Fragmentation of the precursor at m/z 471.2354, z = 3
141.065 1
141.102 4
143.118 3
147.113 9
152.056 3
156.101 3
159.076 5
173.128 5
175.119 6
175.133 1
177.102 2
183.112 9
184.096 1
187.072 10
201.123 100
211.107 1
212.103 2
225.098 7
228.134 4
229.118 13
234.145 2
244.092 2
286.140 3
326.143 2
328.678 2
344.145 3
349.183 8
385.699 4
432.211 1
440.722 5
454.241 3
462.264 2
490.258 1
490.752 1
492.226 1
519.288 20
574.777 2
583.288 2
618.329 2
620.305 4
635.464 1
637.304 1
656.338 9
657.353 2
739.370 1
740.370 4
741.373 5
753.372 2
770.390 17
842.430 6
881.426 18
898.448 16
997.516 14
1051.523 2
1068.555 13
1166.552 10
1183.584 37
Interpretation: DLDAVQNHGISSR
P(correct): 99%
Elemental formula: C57H94N20O22
Precursor error: -0.6 ppm
Share of listed intensity explained: 76%
Cleavages seen: 10 of 12
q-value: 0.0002
Precursor neutral mass: 1410.684 Da
Ion assignments: y1 175.119 | y3 349.183 | y4 462.264 | y5 519.288 | y6(2+) 328.678 | y7 770.390 | y7(2+) 385.699 | y8 898.448 | y9 997.516 | y10 1068.555 | y11 1183.584 | b2 229.118 | b3 344.145 | y8-NH3 881.426 | y8-H2O(2+) 440.722 | y9-H2O(2+) 490.258 | y9-NH3(2+) 490.752 | y10-NH3 1051.523 | y11-NH3 1166.552 | y11-H2O(2+) 583.288 | b2-H2O 211.107 | a2 201.123 | int(DA-CO) 159.076 | int(DA) 187.072 | int(VQ) 228.134 | int(DAV) 286.140

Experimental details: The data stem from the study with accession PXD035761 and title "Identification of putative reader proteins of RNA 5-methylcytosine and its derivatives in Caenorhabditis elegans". The sample under study is from Caenorhabditis elegans. Sample details: material: whole worm lysate, RNA bait pulldown; time: gravid adult; medium: NGM plates with E. coli HB101. Enzymatic digestion was performed using trypsin. For these measurements the instrument was Q Exactive. The peak lists were processed by MaxQuant, which moves fragments of known charge to their 1+ m/z.